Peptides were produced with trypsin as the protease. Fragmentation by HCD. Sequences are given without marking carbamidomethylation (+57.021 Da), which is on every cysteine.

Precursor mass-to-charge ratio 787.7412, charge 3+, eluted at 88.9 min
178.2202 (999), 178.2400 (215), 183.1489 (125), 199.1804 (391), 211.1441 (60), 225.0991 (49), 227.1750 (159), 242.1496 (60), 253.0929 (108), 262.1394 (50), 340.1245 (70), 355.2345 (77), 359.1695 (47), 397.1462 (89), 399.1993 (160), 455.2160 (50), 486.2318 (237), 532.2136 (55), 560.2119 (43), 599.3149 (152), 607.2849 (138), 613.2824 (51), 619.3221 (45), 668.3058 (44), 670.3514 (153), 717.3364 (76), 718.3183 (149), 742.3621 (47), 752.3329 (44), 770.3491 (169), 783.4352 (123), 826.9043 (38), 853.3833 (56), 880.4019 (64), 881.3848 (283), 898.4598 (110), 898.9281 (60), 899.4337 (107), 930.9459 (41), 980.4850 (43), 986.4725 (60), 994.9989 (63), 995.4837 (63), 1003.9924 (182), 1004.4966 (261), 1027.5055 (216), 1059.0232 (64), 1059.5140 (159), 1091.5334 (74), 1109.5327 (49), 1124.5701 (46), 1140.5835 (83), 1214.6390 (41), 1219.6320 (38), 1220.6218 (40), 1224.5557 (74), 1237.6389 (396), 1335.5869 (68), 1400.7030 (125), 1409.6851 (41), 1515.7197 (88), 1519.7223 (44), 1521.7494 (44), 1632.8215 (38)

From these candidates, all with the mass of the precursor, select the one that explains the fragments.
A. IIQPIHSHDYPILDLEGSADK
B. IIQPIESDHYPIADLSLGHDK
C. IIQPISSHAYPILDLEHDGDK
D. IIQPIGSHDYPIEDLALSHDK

Best fit: D
Per candidate, the matched b and y ions number 6 for A, 7 for B, 6 for C and 19 for D.

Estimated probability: 99%
Marked peaks:
183.1489 PI-CO internal
199.1804 a2
211.1441 PI internal
225.0991 SH internal
227.1750 b2
242.1496 IQ internal
253.0929 HD internal
262.1394 y2
340.1245 SHD internal
355.2345 b3
397.1462 GSHD internal
399.1993 y3
455.2160 PIED internal
486.2318 y4
599.3149 y5
607.2849 PIGSHD internal
619.3221 y11^2
670.3514 y6
783.4352 y7
826.9043 y14^2
898.4598 y8
898.9281 y16^2
899.4337 y16^2 isotope
994.9989 y18-H2O^2
995.4837 y18-NH3^2
1003.9924 y18^2
1004.4966 y18^2 isotope
1027.5055 y9
1059.0232 y19-H2O^2
1059.5140 y19-NH3^2
1124.5701 b10
1140.5835 y10
1219.6320 y11-H2O
1220.6218 y11-NH3
1237.6389 y11
1400.7030 y12
1515.7197 y13